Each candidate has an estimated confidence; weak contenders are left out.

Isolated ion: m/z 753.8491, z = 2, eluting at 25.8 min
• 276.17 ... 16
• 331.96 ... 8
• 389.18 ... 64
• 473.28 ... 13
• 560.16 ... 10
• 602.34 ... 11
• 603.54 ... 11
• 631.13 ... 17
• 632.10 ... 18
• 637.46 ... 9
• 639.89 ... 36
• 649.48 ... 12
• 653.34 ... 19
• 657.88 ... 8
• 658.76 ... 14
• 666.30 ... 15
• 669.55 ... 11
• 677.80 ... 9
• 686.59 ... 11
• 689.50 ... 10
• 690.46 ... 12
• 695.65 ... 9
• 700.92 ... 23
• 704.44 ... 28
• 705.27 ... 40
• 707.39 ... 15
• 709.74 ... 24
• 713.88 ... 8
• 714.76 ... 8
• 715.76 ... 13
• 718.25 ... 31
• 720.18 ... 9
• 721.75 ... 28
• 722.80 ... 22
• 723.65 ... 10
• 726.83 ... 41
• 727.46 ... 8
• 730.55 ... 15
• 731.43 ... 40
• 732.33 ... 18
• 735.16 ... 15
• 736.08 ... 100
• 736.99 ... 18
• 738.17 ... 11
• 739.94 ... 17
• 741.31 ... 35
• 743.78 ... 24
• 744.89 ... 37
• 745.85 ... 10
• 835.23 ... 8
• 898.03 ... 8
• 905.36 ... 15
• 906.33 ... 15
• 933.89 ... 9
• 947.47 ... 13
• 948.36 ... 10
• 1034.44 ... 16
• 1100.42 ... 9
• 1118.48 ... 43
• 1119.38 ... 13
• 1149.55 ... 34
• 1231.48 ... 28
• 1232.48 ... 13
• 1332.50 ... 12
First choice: DIEDSSEENVITR, 0.99
Mods: none
Molecular formula: C60H99N17O28
Matched intensity: 36%
Cleavages seen: 9 of 12
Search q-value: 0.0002
Organism: Eubacterium limosum
Neutral mass: 1505.684 Da
Marked peaks:
276.17 y2
389.18 y3
602.34 y5
731.43 y6
947.47 y8
1034.44 y9
1149.55 y10
639.89 y11^2
473.28 b4
560.16 b5
905.36 b8
1118.48 b10
1231.48 b11
1332.50 b12
1100.42 b10-18
744.89 parent-18^2
732.33 y6 13C
948.36 y8 13C
1119.38 b10 13C
1232.48 b11 13C

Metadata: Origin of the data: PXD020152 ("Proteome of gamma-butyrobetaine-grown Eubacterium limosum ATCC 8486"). In terms of species, the sample is from Eubacterium limosum. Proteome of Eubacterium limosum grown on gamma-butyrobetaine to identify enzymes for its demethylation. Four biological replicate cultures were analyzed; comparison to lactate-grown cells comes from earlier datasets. Proteins were proteolysed with trypsin. Acquired on Orbitrap Fusion. The fragment scans are low resolution (about ±0.5 m/z).